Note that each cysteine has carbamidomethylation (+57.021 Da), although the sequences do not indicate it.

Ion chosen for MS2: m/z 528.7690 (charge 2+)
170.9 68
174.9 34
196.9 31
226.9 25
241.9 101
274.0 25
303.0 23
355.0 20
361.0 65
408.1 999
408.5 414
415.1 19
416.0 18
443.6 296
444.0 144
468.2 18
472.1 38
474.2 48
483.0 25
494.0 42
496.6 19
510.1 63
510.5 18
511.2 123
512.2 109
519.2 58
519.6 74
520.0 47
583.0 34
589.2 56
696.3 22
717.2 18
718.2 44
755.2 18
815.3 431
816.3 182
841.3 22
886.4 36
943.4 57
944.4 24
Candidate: LGAPEDIGER
Confidence: confident, 99%
Could also be: none found
PTMs: none
Formula: C44H73N13O17
Precursor error: -1.2 ppm
Intensity explained: 67%
Backbone bonds with an ion: 8 of 9
Order not fixed by the main ion series: G8-E9
Labelled peaks: y1 (174.9); y3 (361.0); y4 (474.2); y5 (589.2); y6 (718.2); y7 (815.3); y7 2+ (408.1); y8 (886.4); y8 2+ (443.6); y9 (943.4); y9 2+ (472.1); b2 (170.9); b3 (241.9); b5 (468.2); b6 (583.0); b7 (696.3); precursor-H2O 2+ (519.6); y7 13C (816.3); y9 13C (944.4)

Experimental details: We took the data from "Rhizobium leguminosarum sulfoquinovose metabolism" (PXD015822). The sample was taken from Rhizobium cf. leguminosarum. Sample details: material: whole cell lysate; treatment: sulfoquinovose. enzyme=trypsin. Instrument and fragmentation method: LTQ Orbitrap Elite, CID. Fragment m/z values are accurate only to about 0.5.